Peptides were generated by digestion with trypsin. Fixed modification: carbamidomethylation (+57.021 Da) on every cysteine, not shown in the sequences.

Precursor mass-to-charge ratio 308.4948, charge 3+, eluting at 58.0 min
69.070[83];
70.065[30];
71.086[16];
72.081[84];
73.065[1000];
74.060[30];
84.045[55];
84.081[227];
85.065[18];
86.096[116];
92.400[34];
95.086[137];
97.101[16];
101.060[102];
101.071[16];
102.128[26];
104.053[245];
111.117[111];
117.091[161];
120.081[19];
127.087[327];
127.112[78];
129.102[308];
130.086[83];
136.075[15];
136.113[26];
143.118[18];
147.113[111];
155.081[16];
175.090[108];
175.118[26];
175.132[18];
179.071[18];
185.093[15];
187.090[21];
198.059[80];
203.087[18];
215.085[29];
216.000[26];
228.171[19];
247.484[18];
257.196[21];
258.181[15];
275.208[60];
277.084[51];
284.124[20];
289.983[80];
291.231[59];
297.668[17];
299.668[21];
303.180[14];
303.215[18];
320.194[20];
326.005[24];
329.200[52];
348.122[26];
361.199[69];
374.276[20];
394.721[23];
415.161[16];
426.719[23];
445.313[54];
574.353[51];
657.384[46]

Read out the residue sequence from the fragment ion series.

In neutral form, the 3+ precursor at m/z 308.4948 has a mass of 922.463 Da.

y series from the C-terminal end, starting value H2O + H+ (19.018):
y1 147.113: +128.095 = K
y2 275.208: +128.095 = K
y3 374.276: +99.068 = V
y4 445.313: +71.037 = A
y5 574.353: +129.040 = E
MH+ exceeds the last y ion by 349.12, corresponding to a gap, left open

What the steps support is [gap 349.12]EAVKK; they leave the rest open.

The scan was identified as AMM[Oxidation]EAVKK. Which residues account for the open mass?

- AMM[Oxidation]: calculated 349.113, observed 349.12
Whole peptide: calculated 922.462 Da, measured 922.463.

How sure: 99%
Ions assigned: 72.081 is immonium V, 74.060 is y1^2+, 84.045 is immonium E-H2O, 84.081 is immonium K-NH3, 104.053 is immonium M, 129.102 is y1-H2O, 130.086 is y1-NH3, 147.113 is y1, 175.090 is a2, 203.087 is b2, 257.196 is y2-H2O, 258.181 is y2-NH3, 275.208 is y2, 329.200 is y6-CH4SO^2+, 348.122 is M[Oxidation]EA internal, 361.199 is y6^2+, 374.276 is y3, 394.721 is y7-CH4SO^2+, 415.161 is b4-CH4SO, 426.719 is y7^2+, 445.313 is y4, 574.353 is y5